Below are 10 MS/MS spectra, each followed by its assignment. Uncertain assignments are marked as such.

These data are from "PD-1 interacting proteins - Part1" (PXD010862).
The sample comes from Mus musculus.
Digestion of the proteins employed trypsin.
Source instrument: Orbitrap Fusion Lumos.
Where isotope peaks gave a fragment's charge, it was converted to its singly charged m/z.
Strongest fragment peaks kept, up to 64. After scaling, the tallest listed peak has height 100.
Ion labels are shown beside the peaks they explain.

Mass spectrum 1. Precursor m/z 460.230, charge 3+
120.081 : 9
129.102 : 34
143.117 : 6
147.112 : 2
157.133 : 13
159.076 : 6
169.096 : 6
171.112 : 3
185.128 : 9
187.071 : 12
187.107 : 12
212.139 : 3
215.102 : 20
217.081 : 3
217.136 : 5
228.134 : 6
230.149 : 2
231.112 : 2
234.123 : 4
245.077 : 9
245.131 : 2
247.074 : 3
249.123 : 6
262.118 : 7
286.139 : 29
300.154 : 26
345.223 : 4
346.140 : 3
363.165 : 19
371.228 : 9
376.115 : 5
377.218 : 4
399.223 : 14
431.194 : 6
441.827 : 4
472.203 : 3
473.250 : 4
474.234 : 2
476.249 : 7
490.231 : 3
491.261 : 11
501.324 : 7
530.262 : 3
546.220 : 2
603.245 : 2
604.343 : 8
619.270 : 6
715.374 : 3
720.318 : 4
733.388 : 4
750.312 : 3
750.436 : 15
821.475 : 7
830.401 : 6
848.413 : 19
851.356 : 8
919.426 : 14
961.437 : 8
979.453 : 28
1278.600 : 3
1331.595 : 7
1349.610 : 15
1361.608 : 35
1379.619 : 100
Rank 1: no confident match

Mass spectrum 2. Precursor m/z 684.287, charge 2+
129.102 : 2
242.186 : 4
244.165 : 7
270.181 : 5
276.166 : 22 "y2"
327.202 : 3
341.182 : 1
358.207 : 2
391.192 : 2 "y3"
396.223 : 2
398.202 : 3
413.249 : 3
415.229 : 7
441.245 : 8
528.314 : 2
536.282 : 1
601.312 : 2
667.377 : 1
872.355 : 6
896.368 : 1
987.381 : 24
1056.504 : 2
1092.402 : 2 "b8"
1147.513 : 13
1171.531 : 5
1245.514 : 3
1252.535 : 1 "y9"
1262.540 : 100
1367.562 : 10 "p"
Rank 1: DC(+57.02)M(+57.02)RELDDTR
P(correct): 0.20
Also possible: DC(+57.02)MRE(+57.02)LDDTR - 0.10

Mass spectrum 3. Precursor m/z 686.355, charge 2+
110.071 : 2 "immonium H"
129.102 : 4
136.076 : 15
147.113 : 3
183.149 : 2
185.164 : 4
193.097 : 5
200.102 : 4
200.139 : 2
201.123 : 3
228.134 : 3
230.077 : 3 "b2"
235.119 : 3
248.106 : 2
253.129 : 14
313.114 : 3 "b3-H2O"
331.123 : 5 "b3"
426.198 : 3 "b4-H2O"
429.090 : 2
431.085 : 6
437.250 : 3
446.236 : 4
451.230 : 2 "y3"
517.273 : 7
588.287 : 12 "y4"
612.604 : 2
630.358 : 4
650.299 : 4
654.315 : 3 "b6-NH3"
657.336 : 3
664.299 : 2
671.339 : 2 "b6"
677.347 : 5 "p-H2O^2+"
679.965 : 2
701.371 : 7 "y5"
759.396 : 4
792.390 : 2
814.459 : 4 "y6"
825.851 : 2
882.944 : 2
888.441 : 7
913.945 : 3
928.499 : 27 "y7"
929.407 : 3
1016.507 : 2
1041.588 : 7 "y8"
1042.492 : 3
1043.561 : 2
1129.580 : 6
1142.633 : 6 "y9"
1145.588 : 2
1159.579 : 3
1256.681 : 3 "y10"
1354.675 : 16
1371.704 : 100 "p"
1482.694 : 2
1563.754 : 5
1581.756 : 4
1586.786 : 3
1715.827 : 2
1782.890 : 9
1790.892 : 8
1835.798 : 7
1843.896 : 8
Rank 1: DNTINLIHT(+27.99)FR
P(correct): 0.85

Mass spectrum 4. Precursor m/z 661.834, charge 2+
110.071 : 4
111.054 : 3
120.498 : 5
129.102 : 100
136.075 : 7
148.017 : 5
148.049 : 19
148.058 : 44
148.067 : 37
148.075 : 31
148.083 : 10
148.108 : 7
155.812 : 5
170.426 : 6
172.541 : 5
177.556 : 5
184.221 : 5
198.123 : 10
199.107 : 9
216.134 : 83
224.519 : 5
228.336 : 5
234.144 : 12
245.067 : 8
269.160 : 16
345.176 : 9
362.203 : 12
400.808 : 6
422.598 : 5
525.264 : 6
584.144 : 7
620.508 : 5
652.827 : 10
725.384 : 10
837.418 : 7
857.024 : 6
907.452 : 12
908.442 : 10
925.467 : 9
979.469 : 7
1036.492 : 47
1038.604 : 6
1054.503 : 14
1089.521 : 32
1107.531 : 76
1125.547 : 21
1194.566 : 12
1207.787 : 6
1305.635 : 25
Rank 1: none found

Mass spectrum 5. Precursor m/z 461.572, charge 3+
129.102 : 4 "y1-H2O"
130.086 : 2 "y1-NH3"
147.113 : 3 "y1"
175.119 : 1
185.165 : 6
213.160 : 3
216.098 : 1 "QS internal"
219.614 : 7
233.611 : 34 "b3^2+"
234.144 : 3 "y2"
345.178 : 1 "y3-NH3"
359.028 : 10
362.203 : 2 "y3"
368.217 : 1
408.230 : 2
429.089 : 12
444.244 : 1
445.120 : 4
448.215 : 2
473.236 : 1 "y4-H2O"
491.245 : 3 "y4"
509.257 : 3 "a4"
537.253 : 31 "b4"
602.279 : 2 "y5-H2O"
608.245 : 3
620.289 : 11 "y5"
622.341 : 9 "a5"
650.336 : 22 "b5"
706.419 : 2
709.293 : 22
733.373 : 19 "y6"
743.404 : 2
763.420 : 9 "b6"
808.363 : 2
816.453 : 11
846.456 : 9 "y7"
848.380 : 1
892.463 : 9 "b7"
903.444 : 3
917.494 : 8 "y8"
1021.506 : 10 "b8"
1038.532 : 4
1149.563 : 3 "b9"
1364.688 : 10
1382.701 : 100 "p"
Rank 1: (+57.02)-RDHALLEEQSK
P(correct): 0.40
Also possible: RDH(+57.02)ALLEEQSK - 0.30

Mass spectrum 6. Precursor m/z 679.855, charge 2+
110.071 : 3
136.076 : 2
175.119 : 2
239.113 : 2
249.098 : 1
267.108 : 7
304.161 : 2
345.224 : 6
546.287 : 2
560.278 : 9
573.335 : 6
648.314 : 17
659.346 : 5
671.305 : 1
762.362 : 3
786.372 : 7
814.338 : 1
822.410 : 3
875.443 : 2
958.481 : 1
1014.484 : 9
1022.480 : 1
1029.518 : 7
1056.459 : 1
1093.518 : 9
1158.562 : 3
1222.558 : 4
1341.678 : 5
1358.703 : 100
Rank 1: unassigned

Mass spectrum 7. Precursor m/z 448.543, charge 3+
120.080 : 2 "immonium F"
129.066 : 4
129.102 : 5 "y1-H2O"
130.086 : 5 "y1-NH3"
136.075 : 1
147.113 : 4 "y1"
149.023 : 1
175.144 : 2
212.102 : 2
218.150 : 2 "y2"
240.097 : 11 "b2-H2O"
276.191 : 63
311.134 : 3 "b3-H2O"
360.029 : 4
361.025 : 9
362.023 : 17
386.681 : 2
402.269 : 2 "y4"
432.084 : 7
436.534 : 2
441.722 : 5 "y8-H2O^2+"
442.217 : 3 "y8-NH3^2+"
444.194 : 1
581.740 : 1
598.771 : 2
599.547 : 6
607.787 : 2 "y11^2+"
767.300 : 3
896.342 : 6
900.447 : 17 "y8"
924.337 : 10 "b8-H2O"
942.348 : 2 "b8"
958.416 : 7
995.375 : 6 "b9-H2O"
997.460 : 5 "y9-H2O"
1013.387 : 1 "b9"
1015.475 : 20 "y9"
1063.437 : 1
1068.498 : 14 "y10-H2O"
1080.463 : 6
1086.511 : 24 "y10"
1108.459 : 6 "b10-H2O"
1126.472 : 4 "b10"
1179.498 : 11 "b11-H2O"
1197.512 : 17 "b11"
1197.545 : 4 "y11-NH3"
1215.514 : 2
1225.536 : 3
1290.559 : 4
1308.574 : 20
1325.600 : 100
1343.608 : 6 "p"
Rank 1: EQADFAIEALAK, carrying a calcium ion in place of two protons (+37.947 Da) at an undetermined site
P(correct): 0.80
Also possible: EQADFALEALAK with a calcium ion in place of two protons (+37.947 Da); the site is not settled - 0.10

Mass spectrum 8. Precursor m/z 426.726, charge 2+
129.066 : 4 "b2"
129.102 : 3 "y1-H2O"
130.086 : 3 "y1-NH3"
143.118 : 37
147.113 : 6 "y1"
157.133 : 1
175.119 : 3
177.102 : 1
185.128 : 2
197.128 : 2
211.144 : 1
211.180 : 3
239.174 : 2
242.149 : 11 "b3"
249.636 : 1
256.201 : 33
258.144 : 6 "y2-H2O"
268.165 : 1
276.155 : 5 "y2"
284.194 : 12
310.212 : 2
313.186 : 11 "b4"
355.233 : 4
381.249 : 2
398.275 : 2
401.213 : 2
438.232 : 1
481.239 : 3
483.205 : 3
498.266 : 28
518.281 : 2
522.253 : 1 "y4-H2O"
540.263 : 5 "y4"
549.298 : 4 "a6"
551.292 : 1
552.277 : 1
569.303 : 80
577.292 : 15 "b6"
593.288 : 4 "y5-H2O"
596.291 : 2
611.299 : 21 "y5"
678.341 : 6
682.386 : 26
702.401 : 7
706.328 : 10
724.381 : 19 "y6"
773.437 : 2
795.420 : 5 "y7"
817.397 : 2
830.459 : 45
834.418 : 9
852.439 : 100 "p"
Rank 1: GALALEEK + a sodium ion in place of a proton (+21.982 Da) (site open)
P(correct): 0.90

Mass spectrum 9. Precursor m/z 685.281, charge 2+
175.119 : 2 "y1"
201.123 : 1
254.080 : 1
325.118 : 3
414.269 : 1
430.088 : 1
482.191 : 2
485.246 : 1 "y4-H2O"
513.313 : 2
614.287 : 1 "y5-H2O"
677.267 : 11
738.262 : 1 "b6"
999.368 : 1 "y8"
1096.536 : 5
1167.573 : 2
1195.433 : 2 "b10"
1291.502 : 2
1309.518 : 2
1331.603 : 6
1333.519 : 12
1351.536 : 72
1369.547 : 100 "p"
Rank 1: QLEEAEEEAQR + a calcium ion in place of two protons (+37.947 Da) (site open)
P(correct): 0.40

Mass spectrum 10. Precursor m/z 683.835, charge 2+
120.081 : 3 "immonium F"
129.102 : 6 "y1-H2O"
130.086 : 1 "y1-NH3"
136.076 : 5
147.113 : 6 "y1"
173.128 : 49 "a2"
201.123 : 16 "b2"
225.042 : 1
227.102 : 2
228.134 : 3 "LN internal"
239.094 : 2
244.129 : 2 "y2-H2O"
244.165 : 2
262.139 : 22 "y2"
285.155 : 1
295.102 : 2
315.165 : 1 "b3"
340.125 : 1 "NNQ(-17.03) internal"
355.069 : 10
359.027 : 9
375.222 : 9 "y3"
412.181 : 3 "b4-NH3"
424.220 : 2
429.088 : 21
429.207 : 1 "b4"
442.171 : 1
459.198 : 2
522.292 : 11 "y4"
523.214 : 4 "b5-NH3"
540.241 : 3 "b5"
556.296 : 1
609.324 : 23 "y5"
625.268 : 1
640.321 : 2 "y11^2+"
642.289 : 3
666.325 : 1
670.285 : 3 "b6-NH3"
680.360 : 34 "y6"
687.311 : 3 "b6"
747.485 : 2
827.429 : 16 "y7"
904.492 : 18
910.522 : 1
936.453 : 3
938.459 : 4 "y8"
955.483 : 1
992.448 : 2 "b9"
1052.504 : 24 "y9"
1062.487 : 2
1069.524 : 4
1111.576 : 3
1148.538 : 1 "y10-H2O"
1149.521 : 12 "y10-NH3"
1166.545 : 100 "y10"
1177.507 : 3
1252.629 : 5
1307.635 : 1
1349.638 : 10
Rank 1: SLNNQ(-17.03)FASFIDK
P(correct): 0.40
Also possible: SLNN(-17.03)QFASFIDK - 0.35